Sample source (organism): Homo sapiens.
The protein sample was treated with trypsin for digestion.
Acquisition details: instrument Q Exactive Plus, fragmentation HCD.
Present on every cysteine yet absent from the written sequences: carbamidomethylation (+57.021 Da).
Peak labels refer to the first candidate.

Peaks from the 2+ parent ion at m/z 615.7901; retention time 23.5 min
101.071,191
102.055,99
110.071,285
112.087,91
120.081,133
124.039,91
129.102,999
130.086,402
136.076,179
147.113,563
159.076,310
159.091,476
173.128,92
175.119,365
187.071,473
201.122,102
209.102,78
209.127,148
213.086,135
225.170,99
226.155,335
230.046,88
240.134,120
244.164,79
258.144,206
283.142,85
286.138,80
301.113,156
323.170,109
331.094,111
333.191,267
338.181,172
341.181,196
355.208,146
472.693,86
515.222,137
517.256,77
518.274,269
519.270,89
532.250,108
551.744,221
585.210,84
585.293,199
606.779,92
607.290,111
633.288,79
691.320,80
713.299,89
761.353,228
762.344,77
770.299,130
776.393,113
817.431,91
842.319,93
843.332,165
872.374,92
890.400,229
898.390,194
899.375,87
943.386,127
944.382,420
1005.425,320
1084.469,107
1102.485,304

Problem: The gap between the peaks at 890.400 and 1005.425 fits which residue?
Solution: They sit 115.025 apart, and that matches asparagine (N) with deamidation (residue mass 115.027).

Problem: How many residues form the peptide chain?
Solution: It contains 11 residues.

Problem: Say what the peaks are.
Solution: y1 +K (147.113), y2 +W (333.191), y4 +GQ (518.274), y7 +GAD (761.353), y8 +E (890.400), y9 +N(+0.98) (1005.425), y10 +P (1102.485), y10++ (551.744), b2 +KP (226.155), b3 +N(+0.98) (341.181), b9 (898.390), b10 +W (1084.469), y1-H2O (129.102), y1-NH3 (130.086), b2-NH3 (209.127), b3-H2O (323.170), p-H2O++ (606.779), EG-CO internal (159.076), EG internal (187.071), PN(+0.98) internal (213.086), DGQ internal (301.113), Q immonium (101.071), E immonium (102.055), W immonium (159.091)

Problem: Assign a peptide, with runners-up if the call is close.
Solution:
1. KPN(+0.98)EGADGQWK, probability 0.99

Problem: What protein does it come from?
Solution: SERPINE1 mRNA-binding protein 1 (SERBP1, Q8NC51), residues 310 to 320.

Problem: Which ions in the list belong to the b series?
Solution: b2, b3, b9 and b10.

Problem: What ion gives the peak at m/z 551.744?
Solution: The ion y10++ gives the peak at m/z 551.744; it corresponds to the last 10 residues (PNEGADGQWK), charge 2+.

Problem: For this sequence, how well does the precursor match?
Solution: Theoretical m/z 615.7911; mass error -1.6 ppm.